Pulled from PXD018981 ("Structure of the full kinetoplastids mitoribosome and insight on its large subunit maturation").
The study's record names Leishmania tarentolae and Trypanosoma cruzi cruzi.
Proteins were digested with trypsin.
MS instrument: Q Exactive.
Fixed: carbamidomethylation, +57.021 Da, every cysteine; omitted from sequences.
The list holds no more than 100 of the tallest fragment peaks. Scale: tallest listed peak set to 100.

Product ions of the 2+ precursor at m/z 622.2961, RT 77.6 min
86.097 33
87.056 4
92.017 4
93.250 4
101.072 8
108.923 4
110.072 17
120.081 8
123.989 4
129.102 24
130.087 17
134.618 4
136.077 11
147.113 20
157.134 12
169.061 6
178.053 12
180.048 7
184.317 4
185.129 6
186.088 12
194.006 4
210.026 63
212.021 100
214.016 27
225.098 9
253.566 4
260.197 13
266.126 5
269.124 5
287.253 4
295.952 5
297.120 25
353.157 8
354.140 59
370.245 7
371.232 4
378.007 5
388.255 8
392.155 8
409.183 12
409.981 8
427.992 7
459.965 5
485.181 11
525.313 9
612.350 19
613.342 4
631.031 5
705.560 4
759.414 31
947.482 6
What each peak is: 147.113 y_1 +K | 260.197 y_2 +L | 388.255 y_3 +Q | 525.313 y_4 +H | 612.350 y_5 +S | 759.414 y_6 +F | 947.482 y_8 +GM | 169.061 b_2 +(pyro)-QG | 297.120 b_3 +Q | 354.140 b_4 +G | 485.181 b_5 +M | 129.102 y_1-H2O | 130.087 y_1-NH3 | 370.245 y_3-H2O | 371.232 y_3-NH3 | 269.124 a_3 | 186.088 internal GQ | 225.098 internal SH | 266.126 internal HQ | 353.157 internal SHQ | 86.097 imm(L/I) | 101.072 imm(Q) | 110.072 imm(H) | 120.081 imm(F)
ID: (pyro)-QGQGMFSHQLK [99%]
PTMs: cyclisation to pyroglutamate on the N-terminus
Formula: C54H82N16O16S
Precursor mass error: -3.1 ppm
Bond coverage: 9 of 10